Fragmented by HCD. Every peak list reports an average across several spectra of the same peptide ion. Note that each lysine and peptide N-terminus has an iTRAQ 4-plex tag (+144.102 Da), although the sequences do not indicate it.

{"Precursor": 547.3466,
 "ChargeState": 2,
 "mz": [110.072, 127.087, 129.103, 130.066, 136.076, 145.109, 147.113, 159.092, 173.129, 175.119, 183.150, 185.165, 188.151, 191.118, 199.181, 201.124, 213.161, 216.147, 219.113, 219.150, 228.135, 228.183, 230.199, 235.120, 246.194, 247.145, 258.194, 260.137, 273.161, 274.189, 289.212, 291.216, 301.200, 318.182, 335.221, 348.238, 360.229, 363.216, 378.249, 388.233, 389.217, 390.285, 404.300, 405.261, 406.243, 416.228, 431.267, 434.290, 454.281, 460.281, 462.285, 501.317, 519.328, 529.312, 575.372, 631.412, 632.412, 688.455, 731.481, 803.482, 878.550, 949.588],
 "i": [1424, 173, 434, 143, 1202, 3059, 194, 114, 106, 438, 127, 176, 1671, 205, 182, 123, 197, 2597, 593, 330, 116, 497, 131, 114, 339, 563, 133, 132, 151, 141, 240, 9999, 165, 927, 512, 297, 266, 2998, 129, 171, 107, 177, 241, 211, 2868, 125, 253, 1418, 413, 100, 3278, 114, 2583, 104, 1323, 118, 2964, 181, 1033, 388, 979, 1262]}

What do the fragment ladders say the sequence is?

Precursor m/z 547.3466, charge 2+, neutral mass 1092.679 Da.

Here is the y series, read from the C-terminus and starting from water plus a proton (19.018):
y1 291.216: +272.198 = K(+144.10)
y2 406.243: +115.027 = D
y3 519.328: +113.085 = L/I
y4 632.412: +113.084 = L/I
y5 731.481: +99.069 = V
y6 878.550: +147.069 = F
Beyond the last y ion, up to the whole peptide (MH+): 215.14 = A with the terminal +144.10

Stepping through the b ions from the N-terminus, beginning from a proton (1.007):
b1 216.147: +215.140 = A with the terminal +144.10
b2 363.216: +147.069 = F
b3 462.285: +99.069 = V
b4 575.372: +113.087 = L/I
b5 688.455: +113.083 = L/I
b6 803.482: +115.027 = D
Beyond the last b ion, up to the whole peptide (MH+, less water): 272.19 = K(+144.10)

Peptide: AFVLIDK | calculated mass: 1092.679 Da. Telling L from I takes more than these masses.

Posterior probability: 99%
Peaks accounted for:
y1: 291.216
y2: 406.243
y3: 519.328
y4: 632.412
y5: 731.481
y6: 878.550
b1: 216.147
b2: 363.216
b3: 462.285
b4: 575.372
b5: 688.455
b6: 803.482
y1-NH3: 274.189
y2-H2O: 388.233
y2-NH3: 389.217
y3-H2O: 501.317
y6-NH3++: 431.267
a1: 188.151
a2: 335.221
a3: 434.290
int VL-CO: 185.165
int VL: 213.161
int FV-CO: 219.150
int FV: 247.145
int FVL: 360.229
whole tag: 145.109